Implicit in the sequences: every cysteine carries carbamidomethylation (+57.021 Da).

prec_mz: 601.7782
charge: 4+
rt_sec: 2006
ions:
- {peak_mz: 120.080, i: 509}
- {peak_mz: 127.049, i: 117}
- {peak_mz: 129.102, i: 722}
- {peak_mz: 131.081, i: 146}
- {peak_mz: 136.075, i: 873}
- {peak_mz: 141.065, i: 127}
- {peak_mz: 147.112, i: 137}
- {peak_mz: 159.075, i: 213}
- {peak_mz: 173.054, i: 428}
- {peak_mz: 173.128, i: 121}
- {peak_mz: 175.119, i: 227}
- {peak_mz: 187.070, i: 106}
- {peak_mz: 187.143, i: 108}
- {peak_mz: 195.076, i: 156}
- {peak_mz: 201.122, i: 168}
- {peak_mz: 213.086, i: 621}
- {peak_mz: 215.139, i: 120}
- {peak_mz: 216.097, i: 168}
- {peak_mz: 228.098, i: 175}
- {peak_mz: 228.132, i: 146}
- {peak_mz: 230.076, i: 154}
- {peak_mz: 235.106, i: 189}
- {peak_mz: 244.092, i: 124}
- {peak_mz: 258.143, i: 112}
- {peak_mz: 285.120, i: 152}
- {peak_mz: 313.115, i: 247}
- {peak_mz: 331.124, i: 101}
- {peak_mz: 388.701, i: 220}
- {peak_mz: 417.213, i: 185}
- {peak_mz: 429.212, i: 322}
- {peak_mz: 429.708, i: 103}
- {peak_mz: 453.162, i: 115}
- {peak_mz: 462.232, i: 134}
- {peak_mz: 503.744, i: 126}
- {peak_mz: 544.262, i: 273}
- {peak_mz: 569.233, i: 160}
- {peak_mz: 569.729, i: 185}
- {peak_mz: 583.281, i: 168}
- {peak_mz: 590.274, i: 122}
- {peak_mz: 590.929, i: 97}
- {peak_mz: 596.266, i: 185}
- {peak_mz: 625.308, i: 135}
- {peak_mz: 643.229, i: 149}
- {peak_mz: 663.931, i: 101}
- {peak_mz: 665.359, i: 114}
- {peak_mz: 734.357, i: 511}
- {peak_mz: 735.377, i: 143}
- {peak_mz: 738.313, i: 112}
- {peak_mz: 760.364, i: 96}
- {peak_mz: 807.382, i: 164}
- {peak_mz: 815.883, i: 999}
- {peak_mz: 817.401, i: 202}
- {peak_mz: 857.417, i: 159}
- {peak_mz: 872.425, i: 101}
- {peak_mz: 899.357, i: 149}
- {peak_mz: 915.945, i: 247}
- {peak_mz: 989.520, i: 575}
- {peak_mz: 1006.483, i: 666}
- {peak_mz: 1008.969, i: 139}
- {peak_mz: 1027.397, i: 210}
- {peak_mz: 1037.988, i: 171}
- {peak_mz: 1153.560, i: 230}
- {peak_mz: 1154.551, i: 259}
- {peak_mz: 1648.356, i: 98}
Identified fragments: 815.883 -> y13^2, 136.075 -> Y immonium, 129.102 -> y1-H2O, 1006.483 -> y8, 213.086 -> int PD, 734.357 -> y12^2, 120.080 -> F immonium, 173.054 -> b2, 544.262 -> y13^3, 313.115 -> b4-H2O, 915.945 -> y15^2, 1153.560 -> y9, 388.701 -> y6-H2O^2, 159.075 -> int GT, 201.122 -> int SI, 216.097 -> int GTG, 807.382 -> y13-NH3^2, 230.076 -> b3, 643.229 -> b8-H2O, 131.081 -> int GT-CO, 1008.969 -> y17^2, 147.112 -> y1, 462.232 -> int GEKF, 141.065 -> int GT-H2O, 503.744 -> y8^2, 244.092 -> int EN, 173.128 -> int SI-CO, 665.359 -> y5, 258.143 -> y2-H2O, 187.070 -> int GE, 872.425 -> y14^2, 331.124 -> b4
Candidate sequences:
1. GN(deam)GTGGESIYGEKFPDENFKEK: 95%
Calculated monoisotopic mass: 2403.0866 Da; Explained intensity: 63%; Cleavages seen: 12 of 21; Residues the ladder does not order: G1-N2, G6-E7, G11-K13, P15-E17, N18-E21

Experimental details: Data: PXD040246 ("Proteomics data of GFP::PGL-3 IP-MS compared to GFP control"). Taxon: Caenorhabditis elegans. Sample conditions: material: embryos; treatment: heat stress (26 °C); extract: GFP-Trap immunoprecipitation. The digesting enzyme was trypsin. Run on Orbitrap Exploris 480, fragmented with HCD.